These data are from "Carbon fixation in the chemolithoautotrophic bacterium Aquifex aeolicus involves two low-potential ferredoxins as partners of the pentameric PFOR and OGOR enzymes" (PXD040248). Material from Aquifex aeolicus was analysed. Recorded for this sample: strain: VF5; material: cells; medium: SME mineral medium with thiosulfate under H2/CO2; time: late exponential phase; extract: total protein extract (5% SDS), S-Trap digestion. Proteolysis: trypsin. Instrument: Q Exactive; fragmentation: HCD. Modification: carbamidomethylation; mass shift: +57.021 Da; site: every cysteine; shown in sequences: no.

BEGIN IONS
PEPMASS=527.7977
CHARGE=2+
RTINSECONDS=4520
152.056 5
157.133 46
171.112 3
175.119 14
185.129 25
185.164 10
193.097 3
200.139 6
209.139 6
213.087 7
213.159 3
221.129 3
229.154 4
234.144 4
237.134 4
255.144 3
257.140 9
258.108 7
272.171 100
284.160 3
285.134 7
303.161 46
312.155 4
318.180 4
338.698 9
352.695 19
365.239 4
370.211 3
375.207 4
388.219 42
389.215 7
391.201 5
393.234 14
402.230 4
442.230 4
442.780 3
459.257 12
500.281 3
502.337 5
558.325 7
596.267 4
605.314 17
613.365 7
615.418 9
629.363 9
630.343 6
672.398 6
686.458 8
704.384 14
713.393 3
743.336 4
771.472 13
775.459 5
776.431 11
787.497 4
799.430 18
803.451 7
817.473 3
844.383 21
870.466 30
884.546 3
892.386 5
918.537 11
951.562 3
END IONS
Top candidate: AIAGEIIDPR
How sure: almost certain, 99%
Modified residues: none; Chemical formula: C46H79N13O15; Error: -1.0 ppm; Matched intensity: 37%; Protein match: Aconitate hydratase A (aco, O67656); Protein positions: 405-414; Organism: Aquifex aeolicus; Order not shown by the fragments: A1-I2, G4-E5, I7-D8
Peak labels: y2 272.171, a2 157.133, y8 870.466, b2 185.129, y7 799.430, y1 175.119, int(AGE) 258.108, y5 613.365, b5 442.230, y4 500.281, y2-NH3 255.144